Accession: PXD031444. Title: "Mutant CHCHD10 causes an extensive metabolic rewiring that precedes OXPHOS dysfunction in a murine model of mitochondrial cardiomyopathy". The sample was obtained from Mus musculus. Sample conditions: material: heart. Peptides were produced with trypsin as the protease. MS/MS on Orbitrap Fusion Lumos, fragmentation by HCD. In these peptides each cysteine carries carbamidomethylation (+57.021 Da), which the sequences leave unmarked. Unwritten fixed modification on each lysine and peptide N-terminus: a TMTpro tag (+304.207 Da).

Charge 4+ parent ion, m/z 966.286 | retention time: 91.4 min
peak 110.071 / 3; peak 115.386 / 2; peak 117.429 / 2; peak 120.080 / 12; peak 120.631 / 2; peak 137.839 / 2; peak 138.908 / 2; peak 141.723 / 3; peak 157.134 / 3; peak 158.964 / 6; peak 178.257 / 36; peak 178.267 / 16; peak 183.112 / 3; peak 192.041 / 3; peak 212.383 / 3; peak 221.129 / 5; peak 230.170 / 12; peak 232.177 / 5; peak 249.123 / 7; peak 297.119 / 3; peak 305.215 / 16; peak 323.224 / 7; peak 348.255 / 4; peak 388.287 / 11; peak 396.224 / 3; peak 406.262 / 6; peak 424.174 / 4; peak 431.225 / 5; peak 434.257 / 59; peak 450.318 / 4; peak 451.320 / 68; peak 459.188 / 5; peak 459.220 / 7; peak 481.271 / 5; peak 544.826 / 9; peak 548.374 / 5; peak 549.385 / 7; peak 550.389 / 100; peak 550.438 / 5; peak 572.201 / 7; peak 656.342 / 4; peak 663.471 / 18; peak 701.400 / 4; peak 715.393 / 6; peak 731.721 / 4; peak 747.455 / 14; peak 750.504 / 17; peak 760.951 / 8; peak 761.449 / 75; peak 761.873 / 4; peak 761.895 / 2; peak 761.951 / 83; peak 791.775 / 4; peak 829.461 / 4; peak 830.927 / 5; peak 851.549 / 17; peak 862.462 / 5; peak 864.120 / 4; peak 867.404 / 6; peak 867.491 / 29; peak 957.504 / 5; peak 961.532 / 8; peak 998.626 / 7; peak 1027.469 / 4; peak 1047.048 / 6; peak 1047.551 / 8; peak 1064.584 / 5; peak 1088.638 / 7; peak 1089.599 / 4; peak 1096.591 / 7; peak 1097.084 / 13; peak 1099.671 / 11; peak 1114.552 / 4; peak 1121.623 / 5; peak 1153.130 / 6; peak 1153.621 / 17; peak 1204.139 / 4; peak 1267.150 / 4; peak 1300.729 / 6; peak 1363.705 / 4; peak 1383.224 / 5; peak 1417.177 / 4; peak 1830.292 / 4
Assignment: EPPSFVQKPDPM(+15.99)DVLTGSNVTFTSIVK
Chance of being right: 0.99
Modified residues: oxidation on M12
Formula: C156[13C]21H284N34[15N]6O52S
Calculated monoisotopic mass: 3861.1056 Da
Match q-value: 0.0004
From protein: Titin (Ttn, A2ASS6)
Residues: 8661-8687
Stretches of unproven order: P2-S4, P9-D10, P11-D13, T16-V20
Peak assignments: 451.320 [y1]; 550.389 [y2]; 663.471 [y3]; 750.504 [y4]; 851.549 [y5]; 998.626 [y6]; 1099.671 [y7]; 434.257 [b1]; 715.393 [b4]; 862.462 [b5]; 961.532 [b6]; 1089.599 [b7]; 761.449 [b8²⁺]; 867.491 [b10²⁺]; 1047.048 [b13²⁺]; 1096.591 [b14²⁺]; 1153.130 [b15²⁺]; 1267.150 [b18-NH3²⁺]; 406.262 [a1]; 221.129 [internal-TF-CO]; 249.123 [internal-TF]; 459.188 [internal-PM(+15.99)DV]; 572.201 [internal-PDPM(+15.99)D]; 656.342 [internal-PPSFVQ]; 120.080 [Imm-F]; 305.215 [cleaved tag]; 761.951 [b8²⁺ 13C]; 1047.551 [b13²⁺ 13C]; 1097.084 [b14²⁺ 13C]